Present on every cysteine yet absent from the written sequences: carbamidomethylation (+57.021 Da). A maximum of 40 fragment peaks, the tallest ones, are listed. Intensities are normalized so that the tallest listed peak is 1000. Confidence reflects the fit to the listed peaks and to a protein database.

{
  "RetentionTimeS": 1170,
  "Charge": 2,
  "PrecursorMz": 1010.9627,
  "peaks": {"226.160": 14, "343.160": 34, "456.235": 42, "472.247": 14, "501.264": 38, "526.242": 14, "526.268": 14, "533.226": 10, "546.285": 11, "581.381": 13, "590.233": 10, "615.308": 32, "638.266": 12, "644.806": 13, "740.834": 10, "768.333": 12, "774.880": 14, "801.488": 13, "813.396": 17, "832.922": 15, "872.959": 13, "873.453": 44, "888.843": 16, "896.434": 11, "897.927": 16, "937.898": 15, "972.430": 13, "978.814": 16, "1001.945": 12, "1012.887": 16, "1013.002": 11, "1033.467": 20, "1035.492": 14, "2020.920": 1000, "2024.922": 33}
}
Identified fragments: b3 at 343.160, b5-NH3 at 526.242, y7 at 813.396, y15++ at 896.434, precursor-H2O++ at 1001.945, y9 at 1033.467, precursor at 2020.920
Top candidate: NDLLSCVWGYSHQAQSR
Probability correct: 90%
Also possible: none found
Molecular formula: C86H129N27O28S
Calculated monoisotopic mass: 2019.9221 Da
Explained intensity: 69%
Bond coverage: 4 of 16
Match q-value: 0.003
Organism: Akkermansia muciniphila
Observed mass: 2019.911 Da
Stretches of unproven order: N1-D2, L4-W8, G9-Y10, S11-R17

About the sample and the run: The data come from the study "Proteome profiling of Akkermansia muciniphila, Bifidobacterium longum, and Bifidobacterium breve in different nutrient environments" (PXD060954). Material from Akkermansia muciniphila ATCC BAA-835 was analysed. Proteins were proteolysed with trypsin. These spectra were measured on timsTOF Pro.